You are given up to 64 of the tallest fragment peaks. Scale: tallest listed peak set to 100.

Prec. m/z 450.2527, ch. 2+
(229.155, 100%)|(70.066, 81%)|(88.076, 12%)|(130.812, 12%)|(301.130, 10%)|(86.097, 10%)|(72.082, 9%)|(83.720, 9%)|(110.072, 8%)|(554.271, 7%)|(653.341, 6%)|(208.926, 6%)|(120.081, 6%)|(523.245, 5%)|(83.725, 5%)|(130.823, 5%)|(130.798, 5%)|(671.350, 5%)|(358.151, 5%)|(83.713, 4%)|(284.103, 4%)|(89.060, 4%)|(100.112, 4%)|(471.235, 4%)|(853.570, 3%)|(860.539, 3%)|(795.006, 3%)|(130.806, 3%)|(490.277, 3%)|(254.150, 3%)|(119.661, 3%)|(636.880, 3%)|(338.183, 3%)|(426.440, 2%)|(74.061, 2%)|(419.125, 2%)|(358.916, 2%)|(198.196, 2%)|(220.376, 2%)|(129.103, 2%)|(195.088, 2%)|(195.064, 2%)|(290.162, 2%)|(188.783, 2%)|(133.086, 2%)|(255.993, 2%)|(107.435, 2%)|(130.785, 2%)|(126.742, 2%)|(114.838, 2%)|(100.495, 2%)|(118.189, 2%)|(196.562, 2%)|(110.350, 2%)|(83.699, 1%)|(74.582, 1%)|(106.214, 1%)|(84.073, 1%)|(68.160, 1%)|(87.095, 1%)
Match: YHGLTVPL
Conf.: 85%
Other possibilities: GWNLTVLP 5%
Different peptides fit this precursor.
PTMs: none; Chemical formula: C43H66N10O11; Error: -0.5 ppm; Intensity explained: 62%; Backbone bonds with an ion: 4 of 7; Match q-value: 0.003; Protein: V-type proton ATPase subunit e 1 (ATP6V0E1, O15342); Protein positions: 3-10; Taxon: Homo sapiens; Residues the ladder does not order: Y1-H2, T5-V6, P7-L8
Peak labels for the first candidate: imm. P = 70.066, imm. V = 72.082, imm. T = 74.061, imm. L/I = 86.097, imm. H = 110.072, HG internal = 195.088, y2 = 229.155, b2 = 301.130, b3 = 358.151, b4 = 471.235, b5-H2O = 554.271, b6-H2O = 653.341, b6 = 671.350

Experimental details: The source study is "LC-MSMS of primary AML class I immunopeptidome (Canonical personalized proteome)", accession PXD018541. Organism: Homo sapiens. Recorded for this sample: material: leukemic blasts; clinical group: acute myeloid leukemia; extract: MHC class I peptides. The analysis was done without digesting the sample with a protease. Note that the instrument was Q Exactive HF.